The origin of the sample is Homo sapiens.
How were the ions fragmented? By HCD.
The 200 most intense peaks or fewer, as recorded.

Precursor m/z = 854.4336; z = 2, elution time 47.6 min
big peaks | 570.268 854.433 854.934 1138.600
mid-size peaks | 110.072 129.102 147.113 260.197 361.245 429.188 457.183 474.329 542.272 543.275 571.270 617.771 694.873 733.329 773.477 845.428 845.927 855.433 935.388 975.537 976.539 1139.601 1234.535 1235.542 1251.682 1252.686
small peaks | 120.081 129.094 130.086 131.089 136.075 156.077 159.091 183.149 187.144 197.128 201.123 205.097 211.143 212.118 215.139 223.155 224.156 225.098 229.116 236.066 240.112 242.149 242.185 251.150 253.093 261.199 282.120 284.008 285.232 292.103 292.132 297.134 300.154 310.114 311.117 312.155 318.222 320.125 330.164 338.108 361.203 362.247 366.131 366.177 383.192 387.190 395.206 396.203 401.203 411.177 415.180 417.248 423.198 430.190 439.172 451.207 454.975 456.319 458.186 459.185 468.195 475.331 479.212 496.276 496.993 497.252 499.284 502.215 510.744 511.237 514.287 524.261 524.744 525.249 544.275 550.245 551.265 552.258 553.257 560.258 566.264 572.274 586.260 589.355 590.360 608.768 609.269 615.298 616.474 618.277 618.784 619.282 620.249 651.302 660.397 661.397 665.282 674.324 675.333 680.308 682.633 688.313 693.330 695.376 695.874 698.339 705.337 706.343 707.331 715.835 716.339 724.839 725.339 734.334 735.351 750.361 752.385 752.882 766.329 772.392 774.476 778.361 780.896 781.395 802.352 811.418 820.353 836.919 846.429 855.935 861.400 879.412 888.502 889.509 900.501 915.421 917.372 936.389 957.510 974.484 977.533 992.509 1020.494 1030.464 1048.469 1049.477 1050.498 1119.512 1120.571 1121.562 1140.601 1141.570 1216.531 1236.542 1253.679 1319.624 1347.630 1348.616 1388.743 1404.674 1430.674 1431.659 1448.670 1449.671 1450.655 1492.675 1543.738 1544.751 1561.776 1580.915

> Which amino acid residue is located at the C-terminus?
It is lysine (K).

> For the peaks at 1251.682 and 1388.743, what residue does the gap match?
The difference is 137.061, which corresponds to histidine (H), residue mass 137.059.

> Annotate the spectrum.
- y(1) +K, 147.11
- y(2) +L, 260.20
- y(3) +T, 361.25
- y(4) +L, 474.33
- y(5) +D, 589.36
- y(6) +A, 660.40
- y(7) +L, 773.48
- y(8) +D, 888.50
- y(9) +S, 975.54
- y(10) +Y, 1138.60
- y(11) +I, 1251.68
- y(12) +H, 1388.74
- y(12)²⁺, 694.87
- y(13)²⁺ +D, 752.39
- y(14)²⁺ +G, 780.90
- b(2) +FG, 205.10
- b(3) +D, 320.13
- b(4) +H, 457.18
- b(5) +I, 570.27
- b(6) +Y, 733.33
- b(8) +SD, 935.39
- b(8)²⁺, 468.20
- b(9) +L, 1048.47
- b(9)²⁺, 524.74
- b(10) +A, 1119.51
- b(10)²⁺, 560.26
- b(11) +D, 1234.54
- b(11)²⁺, 617.77
- b(12) +L, 1347.63
- b(13) +T, 1448.67
- b(13)²⁺, 724.84
- y(1)-H2O, 129.10
- y(1)-NH3, 130.09
- y(2)-H2O, 242.19
- y(4)-H2O, 456.32
- y(14)-NH3²⁺, 772.39
- b(4)-H2O, 439.17
- b(5)-H2O, 552.26
- b(7)-H2O, 802.35
- b(8)-H2O, 917.37
- b(9)-H2O, 1030.46
- b(11)-H2O, 1216.53
- b(11)-H2O²⁺, 608.77
- b(13)-H2O²⁺, 715.84
- b(14)-H2O, 1543.74
- a(3), 292.13
- a(4), 429.19
- a(5), 542.27
- a(6), 705.34
- a(12), 1319.62
- p-H2O²⁺, 845.43
- p²⁺, 854.43
- int. LT-CO, 187.14
- int. LT-H2O, 197.13
- int. LT, 215.14
- int. HI-CO, 223.16
- int. DH-CO, 225.10
- int. HI, 251.15
- int. DH, 253.09
- int. DLA, 300.15
- int. GDH, 310.11
- int. DLT-H2O, 312.16
- int. DLT, 330.16
- int. YSD, 366.13
- int. DHI, 366.18
- int. SDLA, 387.19
- int. ADLT, 401.20
- int. DLAD, 415.18
- int. GDHI, 423.20
- int. IYSD, 479.21
- Imm-H, 110.07
- Imm-F, 120.08
- Imm-Y, 136.08
- y(1)-NH3 isotope, 131.09
- int. HI-CO isotope, 224.16
- y(2) isotope, 261.20
- int. GDH isotope, 311.12
- y(3) isotope, 362.25
- a(4) isotope, 430.19
- b(4) isotope, 458.19
- b(4) 2nd isotope, 459.19
- y(4) isotope, 475.33
- b(9)²⁺ isotope, 525.25
- a(5) isotope, 543.28
- a(5) 2nd isotope, 544.28
- b(5)-H2O isotope, 553.26
- b(5) isotope, 571.27
- b(5) 2nd isotope, 572.27
- y(5) isotope, 590.36
- b(11)-H2O²⁺ isotope, 609.27
- b(11)²⁺ isotope, 618.28
- b(11)²⁺ 2nd isotope, 618.78
- b(11)²⁺ 3rd isotope, 619.28
- y(6) isotope, 661.40
- y(12)²⁺ isotope, 695.38
- y(12)²⁺ 2nd isotope, 695.87
- a(6) isotope, 706.34
- b(13)-H2O²⁺ isotope, 716.34
- b(13)²⁺ isotope, 725.34
- b(6) isotope, 734.33
- y(13)²⁺ isotope, 752.88
- y(7) isotope, 774.48
- y(14)²⁺ isotope, 781.40
- p-H2O²⁺ isotope, 845.93
- p-H2O²⁺ 2nd isotope, 846.43
- p²⁺ isotope, 854.93
- p²⁺ 2nd isotope, 855.43
- p²⁺ 3rd isotope, 855.94
- y(8) isotope, 889.51
- b(8) isotope, 936.39
- y(9) isotope, 976.54
- y(9) 2nd isotope, 977.53
- b(9) isotope, 1049.48
- y(10) isotope, 1139.60
- y(10) 2nd isotope, 1140.60
- b(11) isotope, 1235.54
- b(11) 2nd isotope, 1236.54
- y(11) isotope, 1252.69
- y(11) 2nd isotope, 1253.68
- b(13) isotope, 1449.67
- b(14)-H2O isotope, 1544.75

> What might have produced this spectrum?
FGDHIYSDLADLTLK, 0.99

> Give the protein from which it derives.
5'-nucleotidase domain-containing protein 3 (NT5DC3, Q86UY8), residues 387 to 401.

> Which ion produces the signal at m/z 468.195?
Assignment for m/z 468.195: b(8)²⁺, i.e. the first 8 residues (FGDHIYSD), charge 2+.

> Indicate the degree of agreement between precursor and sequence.
The mass error is +0.6 ppm, as the calculated m/z is 854.4331.

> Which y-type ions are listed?
y1, y2, y3, y4, y5, y6, y7, y8, y9, y10, y11, y12, y13 and y14.